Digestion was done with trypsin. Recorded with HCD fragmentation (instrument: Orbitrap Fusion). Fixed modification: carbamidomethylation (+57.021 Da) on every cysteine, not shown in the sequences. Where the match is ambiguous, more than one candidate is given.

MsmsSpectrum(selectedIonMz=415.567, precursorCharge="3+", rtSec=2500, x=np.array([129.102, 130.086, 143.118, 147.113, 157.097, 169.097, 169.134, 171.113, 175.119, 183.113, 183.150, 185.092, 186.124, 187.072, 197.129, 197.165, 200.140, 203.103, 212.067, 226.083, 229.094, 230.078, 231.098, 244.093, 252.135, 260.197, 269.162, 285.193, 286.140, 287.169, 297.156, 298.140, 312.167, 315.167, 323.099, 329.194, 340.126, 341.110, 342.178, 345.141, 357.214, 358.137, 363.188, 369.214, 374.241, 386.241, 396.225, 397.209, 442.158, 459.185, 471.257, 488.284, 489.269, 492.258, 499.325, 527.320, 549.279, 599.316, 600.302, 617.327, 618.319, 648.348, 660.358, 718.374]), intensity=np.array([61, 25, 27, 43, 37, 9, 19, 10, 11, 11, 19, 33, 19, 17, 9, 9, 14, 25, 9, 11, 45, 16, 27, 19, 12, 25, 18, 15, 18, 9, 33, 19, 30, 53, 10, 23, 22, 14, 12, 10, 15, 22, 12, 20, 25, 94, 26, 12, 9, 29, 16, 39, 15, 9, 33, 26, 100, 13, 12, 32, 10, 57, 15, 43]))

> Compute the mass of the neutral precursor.
The m/z less the proton mass (1.00728), all multiplied by 3, is 1243.679 Da.

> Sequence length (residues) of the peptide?
Residue count: 11.

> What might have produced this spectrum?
{"KGEVITENNIK": 0.99}

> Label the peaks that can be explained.
y1-H2O: 129.102
y1-NH3: 130.086
y1: 147.113
b2-NH3: 169.097
b2: 186.124
y2: 260.197
int. GEV: 286.140
a3: 287.169
b3-H2O: 297.156
b3-NH3: 298.140
b3: 315.167
int. ENN-H2O: 340.126
int. NNI: 342.178
int. TEN: 345.141
y3-NH3: 357.214
int. ENN: 358.137
y3: 374.241
b4-H2O: 396.225
b4-NH3: 397.209
int. TENN: 459.185
y4-NH3: 471.257
y4: 488.284
a5: 499.325
b5: 527.320
y5-H2O: 599.316
y5-NH3: 600.302
y5: 617.327
y6: 718.374